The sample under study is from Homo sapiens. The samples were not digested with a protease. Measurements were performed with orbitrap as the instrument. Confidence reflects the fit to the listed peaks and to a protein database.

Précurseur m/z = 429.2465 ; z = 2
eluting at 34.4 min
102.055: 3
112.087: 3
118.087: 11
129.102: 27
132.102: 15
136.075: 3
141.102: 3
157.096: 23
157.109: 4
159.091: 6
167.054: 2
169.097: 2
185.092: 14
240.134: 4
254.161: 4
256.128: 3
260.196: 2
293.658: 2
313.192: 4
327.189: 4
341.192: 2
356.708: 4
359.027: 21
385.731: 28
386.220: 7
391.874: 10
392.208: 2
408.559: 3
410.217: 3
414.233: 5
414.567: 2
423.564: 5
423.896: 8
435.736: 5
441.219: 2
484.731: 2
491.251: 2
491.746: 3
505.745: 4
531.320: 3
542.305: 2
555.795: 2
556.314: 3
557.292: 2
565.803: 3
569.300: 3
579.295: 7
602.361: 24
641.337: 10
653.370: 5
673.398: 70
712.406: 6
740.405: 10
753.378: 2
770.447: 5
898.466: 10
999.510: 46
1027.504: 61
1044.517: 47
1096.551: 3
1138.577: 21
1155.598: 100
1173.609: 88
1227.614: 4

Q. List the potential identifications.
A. SPAARTGVV (very high, 99%)

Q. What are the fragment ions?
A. imm. R-NH3 (112.087); y1 (118.087); a2 (157.096); b2 (185.092); int(PAA) (240.134); b3 (256.128); y8++ (385.731); y5 (531.320); y6 (602.361); b7 (641.337); y7 (673.398); a8 (712.406); b8 (740.405); y8 (770.447)

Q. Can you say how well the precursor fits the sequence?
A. Compared with the calculated m/z (429.2456), the error amounts to +2.1 ppm.